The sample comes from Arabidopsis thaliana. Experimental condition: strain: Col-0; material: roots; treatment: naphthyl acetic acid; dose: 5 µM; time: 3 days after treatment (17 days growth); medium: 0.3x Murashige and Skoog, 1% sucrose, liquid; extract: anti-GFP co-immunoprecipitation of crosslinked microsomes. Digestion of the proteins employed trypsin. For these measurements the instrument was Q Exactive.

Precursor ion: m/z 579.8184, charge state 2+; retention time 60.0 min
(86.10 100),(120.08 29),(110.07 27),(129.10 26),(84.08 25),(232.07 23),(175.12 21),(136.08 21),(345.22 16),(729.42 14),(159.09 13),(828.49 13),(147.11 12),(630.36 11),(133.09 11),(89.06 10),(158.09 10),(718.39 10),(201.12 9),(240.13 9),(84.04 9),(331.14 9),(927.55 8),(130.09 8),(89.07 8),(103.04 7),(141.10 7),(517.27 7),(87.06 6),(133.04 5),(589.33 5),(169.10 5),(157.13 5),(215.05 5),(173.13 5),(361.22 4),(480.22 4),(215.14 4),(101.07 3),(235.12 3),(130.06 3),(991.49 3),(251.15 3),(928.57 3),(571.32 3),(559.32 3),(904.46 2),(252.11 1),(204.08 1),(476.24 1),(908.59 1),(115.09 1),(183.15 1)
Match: AC[Carbamidomethyl]VVVLGDLGR (very high)
Modified residues: carbamidomethylation on C2
Formula: C49H87N15O15S
Intensity explained: 43%
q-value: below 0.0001
Neutral mass: 1157.622 Da
Marked peaks: immonium L/I 86.10 | b2+ 232.07 | y1+ 175.12 | y3+ 345.22 | y7+ 729.42 | y8+ 828.49 | y6+ 630.36 | y1-NH3+ 158.09 | b3+ 331.14 | y9+ 927.55 | y5+ 517.27 | immonium C(cam) 133.04 | a2+ 204.08